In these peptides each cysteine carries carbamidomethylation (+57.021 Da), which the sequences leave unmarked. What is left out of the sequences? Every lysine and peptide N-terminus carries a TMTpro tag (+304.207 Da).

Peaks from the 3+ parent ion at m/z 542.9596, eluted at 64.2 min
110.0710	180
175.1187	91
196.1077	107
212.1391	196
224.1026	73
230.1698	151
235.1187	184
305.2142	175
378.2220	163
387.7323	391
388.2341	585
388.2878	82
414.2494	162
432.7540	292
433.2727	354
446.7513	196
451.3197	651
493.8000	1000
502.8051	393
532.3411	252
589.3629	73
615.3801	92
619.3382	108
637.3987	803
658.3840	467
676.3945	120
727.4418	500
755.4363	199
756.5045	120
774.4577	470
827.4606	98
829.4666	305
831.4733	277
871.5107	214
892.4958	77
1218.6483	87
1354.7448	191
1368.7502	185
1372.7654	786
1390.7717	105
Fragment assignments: 451.3197 -> y1, 637.3987 -> y2, 774.4577 -> y3, 387.7323 -> y3++, 871.5107 -> y4, 433.2727 -> b1, 532.3411 -> b2, 589.3629 -> b3, 658.3840 -> b4-H3PO4, 755.4363 -> b5-H3PO4, 892.4958 -> b6-H3PO4, 446.7513 -> b6-H3PO4++, 110.0710 -> imm. H, 305.2142 -> intact tag
Matches: {"QVGS[Phospho]PHWK": "confident"}
Calculated mass: 1625.8576 Da
Error: -0.4 ppm
Share of listed intensity explained: 41%
Bond coverage: 7 of 7
Source protein: RPA-interacting protein (Rpain, Q9CWY9)
Measured neutral mass: 1625.857 Da
Order not shown by the fragments: none

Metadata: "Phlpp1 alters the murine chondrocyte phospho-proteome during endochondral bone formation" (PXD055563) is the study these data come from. This one is from Mus musculus. Recorded for this sample: material: chondrocytes; extract: phosphopeptide enriched (Fe-NTA); fraction: 04. Peptides were produced with trypsin as the protease. Acquired on Orbitrap Fusion Lumos.